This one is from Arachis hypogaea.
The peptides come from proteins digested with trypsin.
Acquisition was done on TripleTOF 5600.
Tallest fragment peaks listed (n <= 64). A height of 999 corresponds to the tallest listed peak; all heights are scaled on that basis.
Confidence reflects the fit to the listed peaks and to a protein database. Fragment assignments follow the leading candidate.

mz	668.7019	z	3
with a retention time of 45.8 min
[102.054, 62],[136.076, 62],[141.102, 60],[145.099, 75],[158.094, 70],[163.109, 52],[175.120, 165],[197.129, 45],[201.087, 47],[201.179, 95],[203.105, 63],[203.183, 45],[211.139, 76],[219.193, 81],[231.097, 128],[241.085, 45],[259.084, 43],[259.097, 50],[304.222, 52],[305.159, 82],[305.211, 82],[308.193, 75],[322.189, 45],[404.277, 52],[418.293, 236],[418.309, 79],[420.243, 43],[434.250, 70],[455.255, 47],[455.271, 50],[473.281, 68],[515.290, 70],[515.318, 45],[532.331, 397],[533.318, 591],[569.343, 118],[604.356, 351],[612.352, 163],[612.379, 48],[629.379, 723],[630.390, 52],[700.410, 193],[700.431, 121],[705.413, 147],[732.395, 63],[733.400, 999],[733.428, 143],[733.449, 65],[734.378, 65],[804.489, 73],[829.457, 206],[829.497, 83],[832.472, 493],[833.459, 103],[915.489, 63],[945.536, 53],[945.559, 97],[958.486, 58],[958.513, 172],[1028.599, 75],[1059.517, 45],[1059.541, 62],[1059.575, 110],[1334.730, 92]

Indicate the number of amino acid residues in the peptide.
15 residues in total.

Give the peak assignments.
102.05 = immonium E, 158.09 = y1-NH3, 175.12 = y1, 201.09 = internal AE, 231.10 = internal TE, 305.16 = y2-NH3, 305.21 = tag ion, 322.19 = y2, 418.29 = b1, 515.29 = y4-NH3, 515.32 = b2-H2O, 532.33 = y4, 533.32 = b2, 604.36 = b3, 612.35 = y5-NH3, 629.38 = y5, 700.41 = y6, 733.40 = b4, 829.46 = y7, 832.47 = b5, 945.56 = b6, 958.49 = y8, 1028.60 = b7-H2O, 1059.54 = y9

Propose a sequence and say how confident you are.
[+304.2054]-LDAEVLTEEAPPLFR
Est. probability: 0.99
Lower-ranked matches: nothing close

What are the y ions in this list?
y1, y2, y4, y5, y6, y7, y8 and y9.